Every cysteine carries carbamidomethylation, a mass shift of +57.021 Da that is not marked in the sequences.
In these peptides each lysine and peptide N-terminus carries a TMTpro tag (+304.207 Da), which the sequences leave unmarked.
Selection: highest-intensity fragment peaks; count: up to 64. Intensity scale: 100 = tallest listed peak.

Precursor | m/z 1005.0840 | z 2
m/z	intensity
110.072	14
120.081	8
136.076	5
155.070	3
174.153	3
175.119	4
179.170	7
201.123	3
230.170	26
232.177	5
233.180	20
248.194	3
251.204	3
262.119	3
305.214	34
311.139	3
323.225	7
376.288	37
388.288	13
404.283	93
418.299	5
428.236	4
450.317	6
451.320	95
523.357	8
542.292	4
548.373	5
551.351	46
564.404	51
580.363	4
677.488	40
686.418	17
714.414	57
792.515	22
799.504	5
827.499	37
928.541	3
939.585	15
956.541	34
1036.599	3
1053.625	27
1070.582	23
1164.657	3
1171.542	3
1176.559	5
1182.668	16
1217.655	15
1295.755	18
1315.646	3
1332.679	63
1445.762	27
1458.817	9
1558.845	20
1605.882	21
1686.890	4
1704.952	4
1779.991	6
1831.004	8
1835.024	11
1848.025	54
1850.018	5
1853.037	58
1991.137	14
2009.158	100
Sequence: VFYLENFDILK - secure
Calculated monoisotopic mass: 2008.1530 Da; Error: +0.2 ppm; Explained intensity: 76%; Bonds covered: 10 of 10; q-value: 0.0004; Taxon: Python bivittatus; Neutral mass: 2008.153 Da
Peaks accounted for: 451.320 y1, 564.404 y2, 677.488 y3, 792.515 y4, 939.585 y5, 1053.625 y6, 1182.668 y7, 1295.755 y8, 1458.817 y9, 1605.882 y10, 404.283 b1, 551.351 b2, 714.414 b3, 827.499 b4, 956.541 b5, 1070.582 b6, 1217.655 b7, 1332.679 b8, 1445.762 b9, 1558.845 b10, 1036.599 y6-NH3, 1164.657 y7-H2O, 1315.646 b8-NH3, 376.288 a1, 523.357 a2, 686.418 a3, 799.504 a4, 928.541 a5, 2009.158 precursor, 262.119 NF internal, 311.139 FY internal, 120.081 imm. F, 136.076 imm. Y, 305.214 whole tag

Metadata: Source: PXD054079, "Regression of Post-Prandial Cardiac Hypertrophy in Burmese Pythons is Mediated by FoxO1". Species sampled: Python bivittatus. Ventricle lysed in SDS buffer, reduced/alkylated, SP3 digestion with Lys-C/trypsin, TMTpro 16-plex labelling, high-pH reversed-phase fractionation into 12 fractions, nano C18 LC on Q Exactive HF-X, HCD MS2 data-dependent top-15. Cleaved with trypsin. Instrument: Q Exactive HF-X. Fragment peaks have been charge-reduced to 1+ wherever their charge could be determined.